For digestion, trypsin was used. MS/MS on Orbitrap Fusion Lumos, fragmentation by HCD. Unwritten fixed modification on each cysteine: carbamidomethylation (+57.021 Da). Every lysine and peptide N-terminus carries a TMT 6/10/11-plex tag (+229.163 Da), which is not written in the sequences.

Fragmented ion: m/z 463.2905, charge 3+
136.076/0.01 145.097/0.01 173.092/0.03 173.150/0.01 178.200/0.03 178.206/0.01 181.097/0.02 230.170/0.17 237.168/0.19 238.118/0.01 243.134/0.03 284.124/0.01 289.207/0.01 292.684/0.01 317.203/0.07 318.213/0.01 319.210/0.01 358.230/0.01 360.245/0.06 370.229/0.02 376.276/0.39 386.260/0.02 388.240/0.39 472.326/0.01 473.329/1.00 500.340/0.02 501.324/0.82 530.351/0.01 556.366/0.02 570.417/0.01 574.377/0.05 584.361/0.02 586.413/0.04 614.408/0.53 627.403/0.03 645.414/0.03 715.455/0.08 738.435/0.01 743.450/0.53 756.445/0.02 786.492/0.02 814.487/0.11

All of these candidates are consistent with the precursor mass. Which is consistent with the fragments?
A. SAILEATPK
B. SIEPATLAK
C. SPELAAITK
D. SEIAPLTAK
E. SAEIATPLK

Best fit: A

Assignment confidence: 99%
Annotation: int(AT-CO) (145.097), int(AT) (173.092), whole tag (230.170), y2++ (237.168), int(LE) (243.134), a1 (289.207), b1 (317.203), a2 (360.245), b2-H2O (370.229), y1 (376.276), b2 (388.240), y2 (473.329), b3 (501.324), y3-H2O (556.366), y3 (574.377), a4 (586.413), b4 (614.408), y4-H2O (627.403), y4 (645.414), a5 (715.455), b5 (743.450), y5-H2O (756.445), a6 (786.492), b6 (814.487)